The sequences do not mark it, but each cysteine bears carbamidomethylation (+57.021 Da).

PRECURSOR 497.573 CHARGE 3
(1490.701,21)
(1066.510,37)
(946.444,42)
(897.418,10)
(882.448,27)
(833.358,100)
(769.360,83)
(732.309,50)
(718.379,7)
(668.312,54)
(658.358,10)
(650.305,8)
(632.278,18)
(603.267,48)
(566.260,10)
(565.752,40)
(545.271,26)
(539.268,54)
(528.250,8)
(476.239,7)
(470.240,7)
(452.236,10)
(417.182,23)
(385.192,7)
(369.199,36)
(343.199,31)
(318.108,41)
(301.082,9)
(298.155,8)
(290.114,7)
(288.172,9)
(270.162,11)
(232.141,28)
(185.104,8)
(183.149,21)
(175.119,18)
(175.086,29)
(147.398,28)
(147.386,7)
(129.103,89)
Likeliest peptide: KVDW[+15.9949]LTESM[+15.9949]HGR
Confidence in the match: 90%
Modified residues: oxidation on W4 and oxidation on M9; Formula: C63H99N19O21S; Theoretical neutral mass: 1489.6984 Da; Backbone bonds with an ion: 9 of 11; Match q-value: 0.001; Stretches of unproven order: K1-V2, S8-M9
Peak identities: [(833.358, "y7"), (769.360, "y7-CH4SO"), (539.268, "y5-CH4SO"), (668.312, "y6-CH4SO"), (732.309, "y6"), (603.267, "y5"), (946.444, "y8"), (318.108, "int(DW[+15.9949])"), (565.752, "y9-H2O²⁺"), (369.199, "y3"), (343.199, "b3"), (232.141, "y2"), (882.448, "y8-CH4SO"), (545.271, "b4"), (417.182, "y7²⁺"), (1490.701, "precursor"), (175.119, "y1"), (632.278, "y10²⁺"), (452.236, "y4-CH4SO"), (658.358, "b5"), (528.250, "b4-NH3"), (185.104, "y3²⁺"), (290.114, "int(DW[+15.9949]-CO)"), (476.239, "precursor-CH4SO³⁺")]

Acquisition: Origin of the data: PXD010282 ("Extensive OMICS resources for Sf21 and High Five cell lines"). Organisms in this study: Spodoptera frugiperda and Trichoplusia ni. Experimental condition: strain: High Five; material: cells; extract: tryptic peptides, high pH reversed-phase prefractionated; method: MaxQuant Andromeda peak list, HCD FTMS. Digest: trypsin. Processing: isotope clusters collapsed and converted to charge 1; other peaks left as measured.